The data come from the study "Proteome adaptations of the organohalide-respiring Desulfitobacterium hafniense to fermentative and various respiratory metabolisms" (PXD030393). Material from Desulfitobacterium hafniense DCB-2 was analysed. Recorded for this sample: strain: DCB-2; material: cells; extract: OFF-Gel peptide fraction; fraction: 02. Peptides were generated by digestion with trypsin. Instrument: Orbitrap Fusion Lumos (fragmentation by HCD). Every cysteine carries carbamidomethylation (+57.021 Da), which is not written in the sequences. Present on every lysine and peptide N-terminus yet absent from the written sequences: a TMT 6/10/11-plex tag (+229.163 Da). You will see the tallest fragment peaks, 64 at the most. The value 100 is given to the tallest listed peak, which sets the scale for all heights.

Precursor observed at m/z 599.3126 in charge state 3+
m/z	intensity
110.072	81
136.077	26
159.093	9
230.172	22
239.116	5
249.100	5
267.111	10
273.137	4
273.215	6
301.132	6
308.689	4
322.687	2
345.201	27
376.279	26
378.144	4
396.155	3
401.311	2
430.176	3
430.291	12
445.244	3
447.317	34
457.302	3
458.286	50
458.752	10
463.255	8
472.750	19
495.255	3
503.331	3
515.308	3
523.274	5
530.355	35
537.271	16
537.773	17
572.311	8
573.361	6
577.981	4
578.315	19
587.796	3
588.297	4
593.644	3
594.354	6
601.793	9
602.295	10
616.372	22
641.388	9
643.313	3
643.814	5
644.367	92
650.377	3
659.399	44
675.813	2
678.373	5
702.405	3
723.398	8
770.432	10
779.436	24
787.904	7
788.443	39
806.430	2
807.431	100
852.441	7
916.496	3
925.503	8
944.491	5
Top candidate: DLWYHEEM[Oxidation]AK
Assignment confidence: 0.99
Also possible: none found
Mods: oxidation on M8
Chemical formula: C76[13C]8H124N16[15N]2O23S
Calculated monoisotopic mass: 1794.9017 Da
Share of listed intensity explained: 86%
Bonds covered: 9 of 9
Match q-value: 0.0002
Protein: Acetyl-coenzyme A synthetase (acsA, B8FTY5)
Observed mass: 1794.916 Da
Stretches of unproven order: none
Peak assignments:
110.072	81	imm H
136.077	26	imm Y
159.093	9	imm W
230.172	22	cleaved tag
239.116	5	internal-HE-CO
249.100	5	internal-HE-H2O
267.111	10	internal-HE
273.137	4	internal-YH-CO
273.215	6	?
301.132	6	internal-YH
308.689	4	?
322.687	2	?
345.201	27	b1
376.279	26	y1
378.144	4	internal-HEE-H2O
396.155	3	internal-HEE
401.311	2	?
430.176	3	internal-YHE
430.291	12	a2
445.244	3	?
447.317	34	y2
457.302	3	?
458.286	50	b2
458.752	10	?
463.255	8	y6-CH4SO 2+
472.750	19	b5 2+
495.255	3	y6 2+
503.331	3	?
515.308	3	?
523.274	5	?
530.355	35	y3-CH4SO
537.271	16	b6 2+
537.773	17	b6 2+ iso1
572.311	8	?
573.361	6	?
577.981	4	precursor-CH4SO 3+
578.315	19	?
587.796	3	?
588.297	4	?
593.644	3	?
594.354	6	y3
601.793	9	b7 2+
602.295	10	b7 2+ iso1
616.372	22	a3
641.388	9	?
643.313	3	?
643.814	5	?
644.367	92	b3
650.377	3	?
659.399	44	y4-CH4SO
675.813	2	?
678.373	5	?
702.405	3	?
723.398	8	y4
770.432	10	?
779.436	24	a4
787.904	7	?
788.443	39	y5-CH4SO
806.430	2	?
807.431	100	b4
852.441	7	y5
916.496	3	a5
925.503	8	y6-CH4SO
944.491	5	b5